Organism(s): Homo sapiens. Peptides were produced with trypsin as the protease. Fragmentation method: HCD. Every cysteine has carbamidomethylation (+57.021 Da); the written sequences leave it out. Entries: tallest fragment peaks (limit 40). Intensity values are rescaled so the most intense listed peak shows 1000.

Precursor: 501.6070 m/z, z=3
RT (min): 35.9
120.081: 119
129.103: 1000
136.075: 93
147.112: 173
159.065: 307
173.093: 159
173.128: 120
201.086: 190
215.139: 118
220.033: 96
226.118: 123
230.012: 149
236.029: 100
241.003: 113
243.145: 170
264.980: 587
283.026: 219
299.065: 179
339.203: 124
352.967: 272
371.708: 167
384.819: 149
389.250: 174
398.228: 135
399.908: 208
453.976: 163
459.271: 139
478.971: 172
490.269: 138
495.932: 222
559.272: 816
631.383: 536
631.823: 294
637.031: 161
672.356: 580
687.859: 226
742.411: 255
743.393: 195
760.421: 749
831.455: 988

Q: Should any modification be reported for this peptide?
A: Yes, the peptide bears deamidation on N3.

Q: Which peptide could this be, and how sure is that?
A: KLN[Deamidated]DSIAEELNKK [secure]

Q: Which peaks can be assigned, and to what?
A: {"129.103": "y1-H2O+", "147.112": "y1+", "173.093": "int(AE-CO)", "201.086": "int(AE)", "243.145": "int(NK)", "339.203": "b3-H2O+", "371.708": "y6-H2O++", "389.250": "y3+", "495.932": "prec-NH3+++", "559.272": "b5+", "631.383": "y5+", "672.356": "b6+", "687.859": "y12++", "742.411": "y6-H2O+", "743.393": "b7+", "760.421": "y6+", "831.455": "y7+"}

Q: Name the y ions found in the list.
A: y1, y3, y5, y6, y7 and y12.

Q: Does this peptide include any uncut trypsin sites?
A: Yes, 2: after K1 and K12.

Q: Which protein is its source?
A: DNA-directed RNA polymerase III subunit RPC8 (POLR3H, Q9Y535), residues 21 to 33.